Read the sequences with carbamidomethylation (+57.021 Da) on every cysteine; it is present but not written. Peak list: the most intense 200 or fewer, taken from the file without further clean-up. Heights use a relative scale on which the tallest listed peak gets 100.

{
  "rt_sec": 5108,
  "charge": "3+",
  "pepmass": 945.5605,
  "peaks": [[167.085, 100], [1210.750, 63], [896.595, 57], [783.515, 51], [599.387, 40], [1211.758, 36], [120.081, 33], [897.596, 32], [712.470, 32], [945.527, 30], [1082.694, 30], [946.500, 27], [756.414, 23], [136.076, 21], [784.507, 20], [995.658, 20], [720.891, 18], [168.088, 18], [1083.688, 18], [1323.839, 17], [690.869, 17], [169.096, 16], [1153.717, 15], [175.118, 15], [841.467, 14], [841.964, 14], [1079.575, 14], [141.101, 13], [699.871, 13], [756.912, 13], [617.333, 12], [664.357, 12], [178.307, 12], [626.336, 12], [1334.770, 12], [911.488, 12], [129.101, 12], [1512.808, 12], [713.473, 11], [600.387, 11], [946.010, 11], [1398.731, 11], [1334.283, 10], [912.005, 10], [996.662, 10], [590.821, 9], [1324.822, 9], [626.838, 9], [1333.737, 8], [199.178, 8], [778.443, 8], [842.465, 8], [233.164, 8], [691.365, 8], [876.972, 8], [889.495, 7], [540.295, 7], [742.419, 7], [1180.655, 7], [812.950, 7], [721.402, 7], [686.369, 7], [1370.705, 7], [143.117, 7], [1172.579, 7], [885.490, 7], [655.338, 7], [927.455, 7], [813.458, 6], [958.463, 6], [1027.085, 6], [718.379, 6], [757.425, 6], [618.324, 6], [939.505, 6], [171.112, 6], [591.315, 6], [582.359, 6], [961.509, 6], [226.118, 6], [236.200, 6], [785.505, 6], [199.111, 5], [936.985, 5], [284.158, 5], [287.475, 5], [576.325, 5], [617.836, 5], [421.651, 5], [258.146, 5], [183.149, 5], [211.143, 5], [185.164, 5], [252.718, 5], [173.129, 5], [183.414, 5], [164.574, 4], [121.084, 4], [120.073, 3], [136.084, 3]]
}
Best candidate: APPGSEARLSLATFLLGASVLALPLLTR - 90%
Calculated mass: 2833.6429 Da | Share of listed intensity explained: 58% | Bonds covered: 14 of 27 | Taxon: Homo sapiens | Observed mass: 2833.660 Da | Order not fixed by the main ion series: A1-P2, P3-L11, A12-T13, P24-T27
Explained peaks: immonium F = 120.081, immonium F M+1 = 121.084, a2 = 141.101, int. LG-CO = 143.117, b2 = 169.096, int. LG = 171.112, y1 = 175.118, int. LP-CO = 183.149, int. LP = 211.143, int. ASV = 258.146, b11 2+ = 540.295, y5-NH3 = 582.359, y5 = 599.387, y5 M+1 = 600.387, b13-H2O 2+ = 617.333, b13-H2O 2+ M+1 = 617.836, b13 2+ = 626.336, b13 2+ M+1 = 626.838, b14-H2O 2+ = 690.869, b14-H2O 2+ M+1 = 691.365, b14 2+ = 699.871, y6 = 712.470, y6 M+1 = 713.473, b15 2+ = 756.414, b15 2+ M+1 = 756.912, y7 = 783.515, b16 2+ = 812.950, b16 2+ M+1 = 813.458, b17 2+ = 841.467, b17 2+ M+1 = 841.964, b17 2+ M+2 = 842.465, b18 2+ = 876.972, y8 = 896.595, y8 M+1 = 897.596, b19-H2O 2+ = 911.488, b20-NH3 2+ = 961.509, y9 = 995.658, y9 M+1 = 996.662, b11 = 1079.575, y10 = 1082.694, y10 M+1 = 1083.688, y11 = 1153.717, y12 = 1210.750, y12 M+1 = 1211.758, y13 = 1323.839, b14 = 1398.731

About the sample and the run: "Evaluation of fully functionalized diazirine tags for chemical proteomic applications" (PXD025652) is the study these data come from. Sampled organism(s): Homo sapiens. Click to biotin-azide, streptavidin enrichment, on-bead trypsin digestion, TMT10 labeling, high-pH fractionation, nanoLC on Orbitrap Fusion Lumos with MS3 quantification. enzyme=trypsin. Spectra were recorded on Orbitrap Fusion Lumos using HCD fragmentation.